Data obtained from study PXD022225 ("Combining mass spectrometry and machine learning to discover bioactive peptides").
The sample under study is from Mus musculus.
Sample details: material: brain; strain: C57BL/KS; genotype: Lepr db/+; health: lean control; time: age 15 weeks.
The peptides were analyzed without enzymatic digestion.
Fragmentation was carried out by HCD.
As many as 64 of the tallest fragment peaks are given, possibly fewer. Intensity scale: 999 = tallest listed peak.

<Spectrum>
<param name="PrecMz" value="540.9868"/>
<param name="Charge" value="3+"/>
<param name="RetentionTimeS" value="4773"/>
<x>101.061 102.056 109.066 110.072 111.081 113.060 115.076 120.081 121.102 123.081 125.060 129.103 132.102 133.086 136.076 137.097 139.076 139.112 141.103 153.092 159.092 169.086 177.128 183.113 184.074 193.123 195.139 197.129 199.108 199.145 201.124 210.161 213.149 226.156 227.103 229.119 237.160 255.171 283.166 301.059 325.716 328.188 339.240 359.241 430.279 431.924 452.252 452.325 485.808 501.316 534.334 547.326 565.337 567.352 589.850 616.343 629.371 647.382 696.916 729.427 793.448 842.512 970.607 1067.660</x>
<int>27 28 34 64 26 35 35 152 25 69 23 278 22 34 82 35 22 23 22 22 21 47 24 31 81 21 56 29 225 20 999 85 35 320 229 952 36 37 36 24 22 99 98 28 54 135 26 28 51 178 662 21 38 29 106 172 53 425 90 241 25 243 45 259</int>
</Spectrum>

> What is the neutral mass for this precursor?
The m/z less the proton mass (1.00728), all multiplied by 3, is 1619.939 Da.

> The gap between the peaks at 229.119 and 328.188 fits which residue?
For a gap of 99.069, the match is valine (V), with residue mass 99.068.

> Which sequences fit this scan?
DLVPEPKIIDAALRA
Reliability: high
Other contenders: nothing close

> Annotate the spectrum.
mz,ion
102.056,imm. E
197.129,VP internal
199.108,PE-CO internal
201.124,a2
226.156,PK internal
227.103,PE internal
229.119,b2
328.188,b3
339.240,PKI internal
359.241,y3
430.279,y4
431.924,y12³⁺
452.252,PEPK internal
452.325,PKII internal
485.808,y9²⁺
501.316,y5
534.334,y10²⁺
565.337,PEPKI internal
567.352,PKIID internal
589.850,y11-H2O²⁺
616.343,y6
647.382,y12²⁺
696.916,y13²⁺
729.427,y7
842.512,y8
970.607,y9
1067.660,y10